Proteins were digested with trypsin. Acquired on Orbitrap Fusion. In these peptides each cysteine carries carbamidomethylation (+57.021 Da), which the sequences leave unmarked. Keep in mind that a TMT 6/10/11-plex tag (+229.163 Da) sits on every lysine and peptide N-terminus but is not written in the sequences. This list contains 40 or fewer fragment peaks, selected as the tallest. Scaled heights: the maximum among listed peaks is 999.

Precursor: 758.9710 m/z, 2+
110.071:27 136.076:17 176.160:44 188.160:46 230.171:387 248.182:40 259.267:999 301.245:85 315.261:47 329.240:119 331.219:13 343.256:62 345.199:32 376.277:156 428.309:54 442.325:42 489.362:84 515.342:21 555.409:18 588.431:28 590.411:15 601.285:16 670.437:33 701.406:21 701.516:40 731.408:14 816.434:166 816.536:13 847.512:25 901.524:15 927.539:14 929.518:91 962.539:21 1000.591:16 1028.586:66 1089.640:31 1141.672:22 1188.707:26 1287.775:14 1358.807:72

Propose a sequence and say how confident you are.
VVSGEDLVIK (firm)

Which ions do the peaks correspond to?
376.277 y1 | 489.362 y2 | 588.431 y3 | 701.516 y4 | 816.536 y5 | 1089.640 y8 | 1188.707 y9 | 329.240 b1 | 428.309 b2 | 515.342 b3 | 701.406 b5 | 816.434 b6 | 929.518 b7 | 1028.586 b8 | 1141.672 b9 | 301.245 a1 | 901.524 a7 | 1000.591 a8 | 230.171 intact tag

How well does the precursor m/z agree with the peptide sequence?
Theoretical m/z = 758.9712, thus error = -0.2 ppm.

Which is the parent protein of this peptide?
RNA-binding protein YlxQ (rulQ, P32729), residues 19 to 28.

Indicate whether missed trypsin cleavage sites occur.
Missed cleavages: none.

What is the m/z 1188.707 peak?
Identity of m/z 1188.707: y9 - the last 9 residues (VSGEDLVIK), charge 1+.